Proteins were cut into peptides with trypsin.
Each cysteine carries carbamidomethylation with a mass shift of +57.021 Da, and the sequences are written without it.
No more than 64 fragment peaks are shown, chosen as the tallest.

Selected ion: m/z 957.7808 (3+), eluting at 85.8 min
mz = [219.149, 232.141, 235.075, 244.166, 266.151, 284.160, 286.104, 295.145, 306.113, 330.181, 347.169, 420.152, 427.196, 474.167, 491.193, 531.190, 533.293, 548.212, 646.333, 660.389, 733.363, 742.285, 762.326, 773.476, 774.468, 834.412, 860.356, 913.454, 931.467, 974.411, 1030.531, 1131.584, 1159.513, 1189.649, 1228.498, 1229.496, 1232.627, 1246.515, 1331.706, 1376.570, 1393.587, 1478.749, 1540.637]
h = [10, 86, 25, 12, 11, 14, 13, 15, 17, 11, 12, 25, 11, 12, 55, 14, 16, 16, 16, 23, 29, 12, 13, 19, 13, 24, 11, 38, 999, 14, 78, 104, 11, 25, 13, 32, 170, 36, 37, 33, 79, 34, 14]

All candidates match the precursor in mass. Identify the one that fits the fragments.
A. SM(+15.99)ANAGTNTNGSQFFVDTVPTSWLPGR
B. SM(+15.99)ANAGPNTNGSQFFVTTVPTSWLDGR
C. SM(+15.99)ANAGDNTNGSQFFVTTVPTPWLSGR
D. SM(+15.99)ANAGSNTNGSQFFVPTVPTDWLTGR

B
Matched ions (b and y): 6 for A, 21 for B, 6 for C and 6 for D.

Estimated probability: 0.99
Fragment annotation:
- y2, 232.141
- b2, 235.075
- int. FF, 295.145
- b3, 306.113
- y3, 347.169
- b4, 420.152
- b5-CH4SO, 427.196
- b5-NH3, 474.167
- b5, 491.193
- b6-NH3, 531.190
- b6, 548.212
- y5, 646.333
- y6, 733.363
- b8-NH3, 742.285
- y7, 834.412
- b9, 860.356
- y8-H2O, 913.454
- y8, 931.467
- b10, 974.411
- y9, 1030.531
- y10, 1131.584
- b13-H2O, 1228.498
- b13-NH3, 1229.496
- y11, 1232.627
- b13, 1246.515
- y12, 1331.706
- b14-NH3, 1376.570
- b14, 1393.587
- y13, 1478.749
- b15, 1540.637